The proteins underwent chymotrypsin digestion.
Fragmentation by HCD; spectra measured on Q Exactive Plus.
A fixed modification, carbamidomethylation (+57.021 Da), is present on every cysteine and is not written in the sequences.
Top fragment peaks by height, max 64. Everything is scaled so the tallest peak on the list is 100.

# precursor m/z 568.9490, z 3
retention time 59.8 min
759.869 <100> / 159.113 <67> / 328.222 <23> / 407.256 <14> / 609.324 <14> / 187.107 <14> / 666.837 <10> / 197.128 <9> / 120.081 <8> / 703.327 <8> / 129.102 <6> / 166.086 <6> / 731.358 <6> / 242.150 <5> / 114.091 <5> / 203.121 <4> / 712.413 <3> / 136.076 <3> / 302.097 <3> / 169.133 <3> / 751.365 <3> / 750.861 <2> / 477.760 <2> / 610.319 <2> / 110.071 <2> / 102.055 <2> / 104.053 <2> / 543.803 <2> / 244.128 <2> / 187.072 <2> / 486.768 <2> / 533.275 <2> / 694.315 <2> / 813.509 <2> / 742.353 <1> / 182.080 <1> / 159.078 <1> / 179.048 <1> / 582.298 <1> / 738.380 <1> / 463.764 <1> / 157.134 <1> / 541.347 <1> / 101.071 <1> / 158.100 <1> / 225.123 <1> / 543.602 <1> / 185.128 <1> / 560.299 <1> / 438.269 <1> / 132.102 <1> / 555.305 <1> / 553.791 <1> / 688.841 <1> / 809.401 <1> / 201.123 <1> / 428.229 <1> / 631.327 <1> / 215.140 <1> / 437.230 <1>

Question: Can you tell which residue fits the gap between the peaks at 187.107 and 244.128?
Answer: Gap of 57.021 observed, consistent with residue mass 57.021 for glycine (G).

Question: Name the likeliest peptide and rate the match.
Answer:
#1 SVGEDMSADGRRQLAL | 99%

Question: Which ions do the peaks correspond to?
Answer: 101.071 -> Imm-Q; 102.055 -> Imm-E; 104.053 -> Imm-M; 114.091 -> y1-H2O; 132.102 -> y1; 159.078 -> internal SA; 159.113 -> a2; 185.128 -> y2-H2O; 187.072 -> internal GE; 187.107 -> b2; 242.150 -> internal QL; 244.128 -> b3; 302.097 -> internal GED; 407.256 -> y7 2+; 543.803 -> y10 2+; 609.324 -> y11 2+; 666.837 -> y12 2+; 731.358 -> y13 2+; 750.861 -> y14-H2O 2+; 751.365 -> y14-H2O 2+ isotope; 759.869 -> y14 2+; 809.401 -> y15 2+; 813.509 -> y7

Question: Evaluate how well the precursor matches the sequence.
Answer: Error in ppm: -0.5 (calculated m/z 568.9493).

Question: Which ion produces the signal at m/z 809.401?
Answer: At m/z 809.401 the ion is y15 2+, which denotes the last 15 residues (VGEDMSADGRRQLAL), charge 2+.